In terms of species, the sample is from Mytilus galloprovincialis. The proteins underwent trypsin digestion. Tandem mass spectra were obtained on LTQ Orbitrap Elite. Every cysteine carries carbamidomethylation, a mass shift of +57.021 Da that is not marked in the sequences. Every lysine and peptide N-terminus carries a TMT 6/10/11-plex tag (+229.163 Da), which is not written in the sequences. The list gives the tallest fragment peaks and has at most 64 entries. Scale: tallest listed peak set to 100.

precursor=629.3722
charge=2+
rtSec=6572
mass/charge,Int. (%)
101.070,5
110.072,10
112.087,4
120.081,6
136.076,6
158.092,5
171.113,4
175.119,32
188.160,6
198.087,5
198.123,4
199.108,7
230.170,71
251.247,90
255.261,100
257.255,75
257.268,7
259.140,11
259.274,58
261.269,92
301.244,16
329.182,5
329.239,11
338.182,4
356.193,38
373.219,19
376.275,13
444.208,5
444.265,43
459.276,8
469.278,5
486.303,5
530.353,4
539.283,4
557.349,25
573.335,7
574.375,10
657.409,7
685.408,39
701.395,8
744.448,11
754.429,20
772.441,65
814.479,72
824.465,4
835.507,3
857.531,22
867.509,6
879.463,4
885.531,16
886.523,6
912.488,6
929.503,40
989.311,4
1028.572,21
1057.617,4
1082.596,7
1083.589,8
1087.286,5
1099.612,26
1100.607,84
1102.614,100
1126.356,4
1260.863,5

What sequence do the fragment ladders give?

A neutral mass of 1256.730 Da follows from the precursor at m/z 629.3722 with charge 2+.

y-ion ladder, read starting at the C-terminus, from H2O plus a proton (19.018):
y1 175.119: +156.101 = R
y3 373.219: +198.100 = tentatively P + T, order unknown
y4 486.303: +113.084 = L/I
y5 573.335: +87.032 = S
y6 701.395: +128.060 = Q
y7 814.479: +113.084 = L/I
y8 929.503: +115.024 = D
Step from the final y ion to the whole peptide (MH+): 328.23 = V with the terminal +229.16

b ions: N-terminus first, starting mass one proton (1.007):
b1 329.239: +328.232 = V with the terminal +229.16
b2 444.265: +115.026 = D
b3 557.349: +113.084 = L/I
b4 685.408: +128.059 = Q
b5 772.441: +87.033 = S
b6 885.531: +113.090 = L/I
From the final b ion to the whole peptide (MH+ minus water): 354.20 = an open gap

These singly charged ions give only part of the sequence: VDLQSL[198.100 Da]R. Any L could be I.

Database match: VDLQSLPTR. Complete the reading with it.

PT weighs 198.100, for the gap of 198.100.
Whole peptide: calculated 1256.729 Da, measured 1256.730.

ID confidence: 99%
Marked peaks:
101.070: immonium Q
112.087: immonium R-NH3
158.092: y1-NH3
175.119: y1
230.170: tag ion
259.140: y2-NH3
301.244: a1
329.182: int(LQS)
329.239: b1
356.193: y3-NH3
373.219: y3
444.208: int(DLQS)
444.265: b2
469.278: y4-NH3
486.303: y4
557.349: b3
573.335: y5
657.409: a4
685.408: b4
701.395: y6
744.448: a5
754.429: b5-H2O
772.441: b5
814.479: y7
857.531: a6
867.509: b6-H2O
885.531: b6
929.503: y8